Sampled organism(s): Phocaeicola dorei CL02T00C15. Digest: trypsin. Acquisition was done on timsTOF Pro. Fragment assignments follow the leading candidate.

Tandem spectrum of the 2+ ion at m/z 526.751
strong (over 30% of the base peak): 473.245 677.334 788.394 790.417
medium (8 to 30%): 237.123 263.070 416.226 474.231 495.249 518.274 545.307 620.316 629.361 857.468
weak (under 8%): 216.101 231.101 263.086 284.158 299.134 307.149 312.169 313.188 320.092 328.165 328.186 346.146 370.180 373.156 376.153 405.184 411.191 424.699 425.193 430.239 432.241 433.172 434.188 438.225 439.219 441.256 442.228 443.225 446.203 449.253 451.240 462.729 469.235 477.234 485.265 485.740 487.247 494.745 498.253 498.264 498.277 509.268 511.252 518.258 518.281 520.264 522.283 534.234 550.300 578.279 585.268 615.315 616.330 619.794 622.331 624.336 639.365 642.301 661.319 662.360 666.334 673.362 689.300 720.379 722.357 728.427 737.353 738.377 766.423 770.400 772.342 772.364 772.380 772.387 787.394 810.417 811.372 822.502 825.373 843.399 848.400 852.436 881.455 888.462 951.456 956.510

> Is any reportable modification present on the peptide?
Yes, report oxidation on M2.

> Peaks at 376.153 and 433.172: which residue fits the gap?
Gap of 57.019 observed, consistent with residue mass 57.021 for glycine (G).

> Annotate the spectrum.
m/z 237.12: y5++
m/z 263.07: b2
m/z 299.13: GGSP internal
m/z 376.15: b3
m/z 416.23: y4
m/z 433.17: b4
m/z 469.24: y9++
m/z 473.25: y5
m/z 494.75: precursor-CH4SO++
m/z 495.25: precursor-CH4SO++ 13C
m/z 620.32: y6
m/z 677.33: y7
m/z 790.42: y8

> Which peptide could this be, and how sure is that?
#1 DM(ox)IGFGGSPR	90%

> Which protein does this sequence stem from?
AAA family ATPase (E1J06_10575, A0AAX2R505), residues 257 to 266 (other genes whose proteins hold it: 1).

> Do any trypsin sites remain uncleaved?
The peptide contains none.

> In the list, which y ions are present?
y4, y5, y6, y7, y8 and y9.